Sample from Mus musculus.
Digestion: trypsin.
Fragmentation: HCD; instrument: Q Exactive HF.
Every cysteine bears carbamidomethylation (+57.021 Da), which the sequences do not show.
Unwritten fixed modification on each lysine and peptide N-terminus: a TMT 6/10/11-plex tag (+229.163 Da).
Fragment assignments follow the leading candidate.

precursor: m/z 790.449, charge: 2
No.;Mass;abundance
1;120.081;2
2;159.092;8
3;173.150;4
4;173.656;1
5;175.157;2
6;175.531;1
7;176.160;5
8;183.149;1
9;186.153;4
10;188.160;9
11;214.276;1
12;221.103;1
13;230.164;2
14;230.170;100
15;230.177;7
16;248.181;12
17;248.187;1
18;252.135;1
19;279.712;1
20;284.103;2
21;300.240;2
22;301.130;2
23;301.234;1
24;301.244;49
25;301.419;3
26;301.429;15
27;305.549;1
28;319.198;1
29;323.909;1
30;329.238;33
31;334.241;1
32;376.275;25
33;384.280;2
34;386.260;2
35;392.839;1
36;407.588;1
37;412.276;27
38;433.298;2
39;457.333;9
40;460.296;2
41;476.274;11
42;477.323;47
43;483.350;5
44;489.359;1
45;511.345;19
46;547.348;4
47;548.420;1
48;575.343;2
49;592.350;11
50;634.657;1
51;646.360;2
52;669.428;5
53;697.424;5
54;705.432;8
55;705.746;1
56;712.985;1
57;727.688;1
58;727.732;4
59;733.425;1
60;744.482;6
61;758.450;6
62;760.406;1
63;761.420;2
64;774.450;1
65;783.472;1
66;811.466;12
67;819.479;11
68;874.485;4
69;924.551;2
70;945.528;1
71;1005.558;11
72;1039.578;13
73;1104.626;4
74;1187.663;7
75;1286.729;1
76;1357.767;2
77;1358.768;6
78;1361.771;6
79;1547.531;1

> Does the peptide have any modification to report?
Yes; oxidation on M2.

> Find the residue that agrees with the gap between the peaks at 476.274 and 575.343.
Measured gap 99.069 versus residue mass 99.068: a match to valine (V).

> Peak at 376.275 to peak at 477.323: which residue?
The gap is 101.048, which matches threonine (T), residue mass 101.048.

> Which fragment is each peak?
376.275,y1
477.323,y2
592.350,y3
705.432,y4
819.479,y5
1005.558,y6
1104.626,y7
329.238,b1
476.274,b2
575.343,b3
761.420,b4
460.296,y2-NH3
1187.663,y8-CH4SO
412.276,b2-CH4SO
511.345,b3-CH4SO
697.424,b4-CH4SO
811.466,b5-CH4SO
924.551,b6-CH4SO
1039.578,b7-CH4SO
301.244,a1
547.348,a3
733.425,a4
758.450,parent-CH4SO 2+
159.092,imm(W)
230.170,intact tag

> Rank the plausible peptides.
VM(+15.99)VWNLDTK
Conf.: very high